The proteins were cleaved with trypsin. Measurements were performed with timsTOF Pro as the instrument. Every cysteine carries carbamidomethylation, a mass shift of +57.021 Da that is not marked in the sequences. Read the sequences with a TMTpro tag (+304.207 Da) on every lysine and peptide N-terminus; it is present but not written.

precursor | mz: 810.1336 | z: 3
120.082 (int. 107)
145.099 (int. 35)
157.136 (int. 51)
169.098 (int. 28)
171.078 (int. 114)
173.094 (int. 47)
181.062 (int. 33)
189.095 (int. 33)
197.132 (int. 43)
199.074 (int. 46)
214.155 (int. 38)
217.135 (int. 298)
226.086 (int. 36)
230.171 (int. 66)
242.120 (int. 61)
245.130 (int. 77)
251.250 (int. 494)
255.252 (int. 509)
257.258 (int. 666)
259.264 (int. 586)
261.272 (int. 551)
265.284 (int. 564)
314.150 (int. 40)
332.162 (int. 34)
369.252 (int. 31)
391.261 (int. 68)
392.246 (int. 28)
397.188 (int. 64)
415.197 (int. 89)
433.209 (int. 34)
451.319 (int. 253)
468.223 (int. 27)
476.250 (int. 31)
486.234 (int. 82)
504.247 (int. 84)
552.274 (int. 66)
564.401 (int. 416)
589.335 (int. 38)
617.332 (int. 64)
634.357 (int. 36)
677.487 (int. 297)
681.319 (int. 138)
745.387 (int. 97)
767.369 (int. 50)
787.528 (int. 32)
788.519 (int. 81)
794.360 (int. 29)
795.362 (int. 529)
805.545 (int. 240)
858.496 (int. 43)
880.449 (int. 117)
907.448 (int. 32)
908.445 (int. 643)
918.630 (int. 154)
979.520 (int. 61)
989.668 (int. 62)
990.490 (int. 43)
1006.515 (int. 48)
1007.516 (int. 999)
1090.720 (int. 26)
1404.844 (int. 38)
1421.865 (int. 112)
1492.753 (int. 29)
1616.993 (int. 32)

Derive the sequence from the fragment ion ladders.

Given a precursor m/z of 810.1336 and a charge of 3+, the neutral mass equals 2427.379 Da.

Take water plus a proton (19.018) as the start and read the y series from the C-terminus:
y1 451.319: +432.301 = K(+304.21)
y2 564.401: +113.082 = L/I
y3 677.487: +113.086 = L/I
y4 805.545: +128.058 = Q
y5 918.630: +113.085 = L/I
y6 989.668: +71.038 = A
y7 1090.720: +101.052 = T
y 1421.865: +331.145 = residues not identified by this step
Interval from the last y ion to the full peptide (MH+): 1006.52 = residues not identified by this step

b-ion ladder, read starting at the N-terminus, from a single proton (1.007):
b1 392.246: +391.239 = S with the terminal +304.21
b2 552.274: +160.028 = C(+57.02)
b3 681.319: +129.045 = E
b4 795.362: +114.043 = N
b5 908.445: +113.083 = L/I
b6 1007.516: +99.071 = V

These steps get as far as SCENLV[331.145]TALQLLK, leaving the gaps open. Each L may be isoleucine.

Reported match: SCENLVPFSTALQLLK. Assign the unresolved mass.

The gap of 331.145 is PFS, calculated 331.153.
Total: 2427.369 Da calculated, 2427.379 Da from the precursor.

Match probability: 0.99
Explained peaks:
- 451.319: y1
- 564.401: y2
- 677.487: y3
- 805.545: y4
- 918.630: y5
- 989.668: y6
- 1090.720: y7
- 1421.865: y10
- 392.246: b1
- 552.274: b2
- 681.319: b3
- 795.362: b4
- 908.445: b5
- 1007.516: b6
- 788.519: y4-NH3
- 1404.844: y10-NH3
- 1616.993: y12-NH3
- 990.490: b6-NH3
- 1492.753: b11-H2O
- 767.369: a4
- 880.449: a5
- 979.520: a6
- 217.135: int PF-CO
- 245.130: int PF
- 314.150: int PFS-H2O
- 332.162: int PFS
- 433.209: int PFST
- 504.247: int PFSTA
- 617.332: int PFSTAL
- 120.082: Imm-F